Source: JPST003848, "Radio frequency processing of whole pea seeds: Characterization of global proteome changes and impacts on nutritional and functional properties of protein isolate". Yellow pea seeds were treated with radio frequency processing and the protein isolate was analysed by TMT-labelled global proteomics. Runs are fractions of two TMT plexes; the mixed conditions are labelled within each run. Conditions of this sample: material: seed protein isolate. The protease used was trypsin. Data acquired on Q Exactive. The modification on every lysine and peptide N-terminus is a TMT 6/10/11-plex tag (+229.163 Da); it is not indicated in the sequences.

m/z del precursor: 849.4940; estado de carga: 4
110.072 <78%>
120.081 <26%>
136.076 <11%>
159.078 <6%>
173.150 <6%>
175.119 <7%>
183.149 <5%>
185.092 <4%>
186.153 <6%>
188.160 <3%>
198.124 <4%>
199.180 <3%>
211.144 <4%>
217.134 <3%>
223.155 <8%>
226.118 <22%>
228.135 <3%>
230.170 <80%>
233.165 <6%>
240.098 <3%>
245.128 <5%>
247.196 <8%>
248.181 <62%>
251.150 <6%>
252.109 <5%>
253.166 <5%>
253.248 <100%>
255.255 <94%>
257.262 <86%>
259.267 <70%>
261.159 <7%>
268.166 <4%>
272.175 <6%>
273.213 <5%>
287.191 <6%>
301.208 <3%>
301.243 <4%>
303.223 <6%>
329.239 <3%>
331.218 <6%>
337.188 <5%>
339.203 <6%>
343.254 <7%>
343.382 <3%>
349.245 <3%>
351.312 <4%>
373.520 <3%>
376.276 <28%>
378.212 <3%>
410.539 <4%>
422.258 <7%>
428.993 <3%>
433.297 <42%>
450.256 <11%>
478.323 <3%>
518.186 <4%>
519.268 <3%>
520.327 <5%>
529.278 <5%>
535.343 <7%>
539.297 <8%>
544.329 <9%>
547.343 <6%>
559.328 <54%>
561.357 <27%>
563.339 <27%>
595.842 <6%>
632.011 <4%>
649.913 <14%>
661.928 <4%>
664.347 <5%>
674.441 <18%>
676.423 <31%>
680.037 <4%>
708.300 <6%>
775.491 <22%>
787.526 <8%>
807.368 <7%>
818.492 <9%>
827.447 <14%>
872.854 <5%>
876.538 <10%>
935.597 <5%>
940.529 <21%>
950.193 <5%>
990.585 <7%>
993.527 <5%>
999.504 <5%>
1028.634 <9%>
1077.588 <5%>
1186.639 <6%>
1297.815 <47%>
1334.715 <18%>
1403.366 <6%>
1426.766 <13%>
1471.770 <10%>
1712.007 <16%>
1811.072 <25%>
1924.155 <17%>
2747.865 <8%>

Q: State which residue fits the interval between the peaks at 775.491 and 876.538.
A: Difference 101.047, in line with threonine (T) (residue mass 101.048).

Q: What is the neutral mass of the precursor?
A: 3393.947 Da, i.e. (m/z − 1.00728) × 4.

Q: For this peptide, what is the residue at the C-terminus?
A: Lysine, written K.

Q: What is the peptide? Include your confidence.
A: {"GYILVTGGTENHLVLWDLRPLGLTGNK": "fairly high"}

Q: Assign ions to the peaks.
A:
376.276 → y1
547.343 → y3
818.492 → y6
1028.634 → y8
1297.815 → y10
1712.007 → y13
1811.072 → y14
1924.155 → y15
287.191 → b1
450.256 → b2
563.339 → b3
676.423 → b4
775.491 → b5
876.538 → b6
990.585 → b8
1334.715 → b11
1471.770 → b12
422.258 → a2
535.343 → a3
268.166 → int. PLG
110.072 → immonium H
136.076 → immonium Y
230.170 → whole tag

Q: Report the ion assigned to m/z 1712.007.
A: The ion y13 gives the peak at m/z 1712.007; it corresponds to the last 13 residues (LWDLRPLGLTGNK), charge 1+.

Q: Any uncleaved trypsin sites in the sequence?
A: None were missed.

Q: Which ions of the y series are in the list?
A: y1, y3, y6, y8, y10, y13, y14 and y15.